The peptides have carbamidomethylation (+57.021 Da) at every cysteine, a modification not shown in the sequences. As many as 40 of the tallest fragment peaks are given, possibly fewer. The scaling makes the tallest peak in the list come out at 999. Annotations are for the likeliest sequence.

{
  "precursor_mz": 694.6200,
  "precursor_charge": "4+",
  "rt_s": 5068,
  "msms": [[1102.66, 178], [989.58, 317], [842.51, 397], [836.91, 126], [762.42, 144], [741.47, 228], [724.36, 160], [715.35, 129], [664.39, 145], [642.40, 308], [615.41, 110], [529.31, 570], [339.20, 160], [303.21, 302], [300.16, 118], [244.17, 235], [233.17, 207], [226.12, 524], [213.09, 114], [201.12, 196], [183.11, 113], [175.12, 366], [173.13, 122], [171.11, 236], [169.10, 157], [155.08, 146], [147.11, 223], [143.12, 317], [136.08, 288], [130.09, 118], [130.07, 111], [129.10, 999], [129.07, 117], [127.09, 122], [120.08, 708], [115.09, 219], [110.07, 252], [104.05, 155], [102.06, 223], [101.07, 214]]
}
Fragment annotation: {"175.12": "y1", "303.21": "y2", "529.31": "y4", "642.40": "y5", "741.47": "y6", "842.51": "y7", "989.58": "y8", "1102.66": "y9", "664.39": "y11++", "129.10": "b2++", "724.36": "b13++", "836.91": "b15++", "715.35": "b13-H2O++", "173.13": "int TV-CO", "183.11": "int TV-H2O", "201.12": "int TV", "226.12": "int PQ", "339.20": "int PQL", "101.07": "Q immonium", "102.06": "E immonium", "104.05": "M immonium", "120.08": "F immonium"}
Putative IDs:
* KKKIEEAMDGSETPQLFTVLPEKR as its M+1 isotope, probability 85%
* KKKIEEAMDGSETPQ(+0.98)LFTVLPEKR, probability 5%
Molecular formula: C122H204N32O39S
Calculated monoisotopic mass: 2773.4684 Da
Bond coverage: 10 of 23
Source protein: Splicing factor 3B subunit 2 (SF3B2, Q13435)
Protein positions: 768-791
Measured neutral mass: 2774.451 Da (M+1 peak)
Order not fixed by the main ion series: K3-T13, P14-Q15, P21-E22

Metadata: Sample organism: Homo sapiens. Recorded for this sample: material: peripheral blood mononuclear cells; treatment: inflammatory stimulation plus dexamethasone; extract: nuclear proteins; method: Q Exactive LC-MS/MS. The peptides come from proteins digested with trypsin. Fragmentation used: HCD.